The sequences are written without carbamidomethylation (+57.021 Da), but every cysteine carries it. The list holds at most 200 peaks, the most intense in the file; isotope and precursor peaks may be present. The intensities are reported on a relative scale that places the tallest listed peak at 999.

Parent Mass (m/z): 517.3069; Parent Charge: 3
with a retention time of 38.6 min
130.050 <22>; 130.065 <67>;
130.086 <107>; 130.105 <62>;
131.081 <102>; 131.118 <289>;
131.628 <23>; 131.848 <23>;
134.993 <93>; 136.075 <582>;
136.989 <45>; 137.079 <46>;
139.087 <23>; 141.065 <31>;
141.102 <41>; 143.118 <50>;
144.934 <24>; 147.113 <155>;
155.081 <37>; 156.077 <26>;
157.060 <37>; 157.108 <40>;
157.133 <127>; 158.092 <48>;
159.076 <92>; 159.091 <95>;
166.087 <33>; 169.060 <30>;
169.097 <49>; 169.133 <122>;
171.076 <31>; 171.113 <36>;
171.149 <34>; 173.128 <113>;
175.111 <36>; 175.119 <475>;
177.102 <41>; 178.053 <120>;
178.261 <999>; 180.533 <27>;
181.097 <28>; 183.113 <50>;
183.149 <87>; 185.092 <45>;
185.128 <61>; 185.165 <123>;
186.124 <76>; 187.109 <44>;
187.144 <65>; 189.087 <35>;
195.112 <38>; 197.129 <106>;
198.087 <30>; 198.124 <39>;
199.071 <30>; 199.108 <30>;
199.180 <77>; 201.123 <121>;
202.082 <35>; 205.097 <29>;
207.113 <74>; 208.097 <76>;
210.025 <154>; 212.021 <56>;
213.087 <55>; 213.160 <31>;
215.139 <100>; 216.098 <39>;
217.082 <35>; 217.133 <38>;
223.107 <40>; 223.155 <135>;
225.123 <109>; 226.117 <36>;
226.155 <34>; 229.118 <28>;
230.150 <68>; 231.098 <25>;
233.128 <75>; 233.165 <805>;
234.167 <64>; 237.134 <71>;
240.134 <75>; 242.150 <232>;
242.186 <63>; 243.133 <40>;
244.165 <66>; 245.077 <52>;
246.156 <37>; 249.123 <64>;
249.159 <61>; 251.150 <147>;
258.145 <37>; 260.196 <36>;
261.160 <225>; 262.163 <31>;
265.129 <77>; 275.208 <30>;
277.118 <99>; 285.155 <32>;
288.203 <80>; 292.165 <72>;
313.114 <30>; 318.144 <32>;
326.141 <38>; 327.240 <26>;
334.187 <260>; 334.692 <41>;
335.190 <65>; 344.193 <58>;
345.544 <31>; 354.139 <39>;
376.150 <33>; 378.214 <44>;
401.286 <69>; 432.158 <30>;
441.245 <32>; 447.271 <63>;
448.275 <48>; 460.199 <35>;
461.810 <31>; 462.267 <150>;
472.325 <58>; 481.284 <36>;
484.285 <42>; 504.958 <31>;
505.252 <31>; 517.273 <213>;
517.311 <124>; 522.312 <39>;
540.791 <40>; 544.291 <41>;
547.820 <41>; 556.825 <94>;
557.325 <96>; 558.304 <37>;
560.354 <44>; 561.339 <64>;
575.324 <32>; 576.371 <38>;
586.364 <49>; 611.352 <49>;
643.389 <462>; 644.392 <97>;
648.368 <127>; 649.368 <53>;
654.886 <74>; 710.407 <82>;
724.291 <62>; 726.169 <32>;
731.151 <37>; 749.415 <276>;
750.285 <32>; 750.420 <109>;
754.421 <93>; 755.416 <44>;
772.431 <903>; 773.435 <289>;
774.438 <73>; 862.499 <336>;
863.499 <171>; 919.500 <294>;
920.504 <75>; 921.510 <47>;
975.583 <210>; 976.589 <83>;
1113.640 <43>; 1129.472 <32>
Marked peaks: 175.12 -> y1+ | 862.50 -> y8+ | 749.42 -> y7+ | 242.15 -> b2+ | 975.58 -> y9+ | 863.50 -> y8+ isotope | 462.27 -> y4+ | 648.37 -> y6+ | 517.31 -> precursor+++ | 225.12 -> b2-NH3+ | 750.42 -> y7+ isotope | 557.33 -> y10++ isotope | 556.83 -> y10++ | 976.59 -> y9+ isotope | 710.41 -> y13-NH3++ | 288.20 -> y2+ | 654.89 -> y12++ | 561.34 -> y5+ | 649.37 -> y6+ isotope | 158.09 -> y1-NH3+ | 547.82 -> y10-H2O++ | 157.11 -> y1-H2O+ | 558.30 -> b5-NH3+ | 575.32 -> b5+
Top hit: IQPVHILTSVSSLR (very high)
Modifications: none
Monoisotopic mass: 1548.8988 Da
Mass error: +0.1 ppm
Share of listed intensity explained: 20%
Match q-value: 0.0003

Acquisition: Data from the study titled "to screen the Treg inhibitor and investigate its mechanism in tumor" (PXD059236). Taxon: Homo sapiens. Conditions of this sample: strain: HEK293T expressing RUNX1-Clu-Myc; genotype: overexpression of RUNX1-Clu-Myc; treatment: MG132 then Lanatoside C; dose: MG132 5 µM; time: MG132 1 h, then Lanatoside C 6 h. Proteolytic enzyme: trypsin. Run on Orbitrap Fusion Lumos, fragmented with HCD.